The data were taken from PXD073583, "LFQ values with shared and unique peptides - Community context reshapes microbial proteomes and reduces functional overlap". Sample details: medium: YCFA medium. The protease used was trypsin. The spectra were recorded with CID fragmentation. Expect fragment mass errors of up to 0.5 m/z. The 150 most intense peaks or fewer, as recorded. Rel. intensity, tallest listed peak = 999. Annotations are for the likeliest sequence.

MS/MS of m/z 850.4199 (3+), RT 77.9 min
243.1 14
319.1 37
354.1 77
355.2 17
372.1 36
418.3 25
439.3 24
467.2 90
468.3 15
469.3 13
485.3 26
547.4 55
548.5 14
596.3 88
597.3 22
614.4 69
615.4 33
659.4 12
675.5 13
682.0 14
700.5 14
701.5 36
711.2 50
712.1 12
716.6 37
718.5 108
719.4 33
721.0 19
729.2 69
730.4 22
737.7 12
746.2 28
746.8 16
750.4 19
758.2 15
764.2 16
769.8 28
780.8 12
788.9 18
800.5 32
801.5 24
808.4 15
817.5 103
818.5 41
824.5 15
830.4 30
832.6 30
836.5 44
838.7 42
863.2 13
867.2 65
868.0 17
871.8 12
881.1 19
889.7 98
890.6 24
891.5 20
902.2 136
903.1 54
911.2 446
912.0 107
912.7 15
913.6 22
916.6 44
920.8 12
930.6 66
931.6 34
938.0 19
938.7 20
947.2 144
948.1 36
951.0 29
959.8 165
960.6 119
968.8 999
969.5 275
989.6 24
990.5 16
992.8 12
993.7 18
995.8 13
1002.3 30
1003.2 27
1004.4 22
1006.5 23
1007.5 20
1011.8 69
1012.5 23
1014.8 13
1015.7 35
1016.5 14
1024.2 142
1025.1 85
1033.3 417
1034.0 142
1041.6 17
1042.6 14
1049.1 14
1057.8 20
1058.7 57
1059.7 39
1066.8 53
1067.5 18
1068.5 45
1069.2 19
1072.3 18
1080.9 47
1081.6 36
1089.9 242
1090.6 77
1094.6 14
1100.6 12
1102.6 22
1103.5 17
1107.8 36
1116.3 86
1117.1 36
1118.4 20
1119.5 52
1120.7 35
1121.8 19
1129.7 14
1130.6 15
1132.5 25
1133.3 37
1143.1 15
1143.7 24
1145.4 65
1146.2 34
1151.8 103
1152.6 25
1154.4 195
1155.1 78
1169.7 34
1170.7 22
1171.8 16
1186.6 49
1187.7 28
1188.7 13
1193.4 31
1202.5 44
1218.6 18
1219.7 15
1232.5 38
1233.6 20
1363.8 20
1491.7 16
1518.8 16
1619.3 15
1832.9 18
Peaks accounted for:
mz,ion
319.1,y3
418.3,y4
547.4,y5
718.5,y6
817.5,y7
930.6,y8
1058.7,y9
1186.6,y11
716.6,y13++
911.2,y16++
968.8,y17++
1033.3,y18++
1089.9,y19++
1154.4,y20++
372.1,b3
485.3,b4
614.4,b5
989.6,b8
1232.5,b10
916.6,b16++
1066.8,b18++
1116.3,b19++
1151.8,b20++
800.5,y7-NH3
913.6,y8-NH3
902.2,y16-H2O++
959.8,y17-H2O++
1024.2,y18-H2O++
354.1,b3-H2O
467.2,b4-H2O
596.3,b5-H2O
355.2,b3-H2O iso1
468.3,b4-H2O iso1
548.5,y5 iso1
597.3,b5-H2O iso1
615.4,b5 iso1
719.4,y6 iso1
818.5,y7 iso1
931.6,y8 iso1
990.5,b8 iso1
1059.7,y9 iso1
1187.7,y11 iso1
1233.6,b10 iso1
Peptide matches:
#1 EIELEDPYENMGAQLVK[+43.0058]EVATK (probable)
Modifications: carbamylation on K17
Molecular formula: C110H177N27O40S
Precursor mass error: +0.5 ppm
Matched intensity: 55%
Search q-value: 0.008
Protein: Chaperonin GroEL (groEL, A0A1M5YVS5)
Protein positions: 58-79
Species: Butyrivibrio fibrisolvens
Measured neutral mass: 2548.238 Da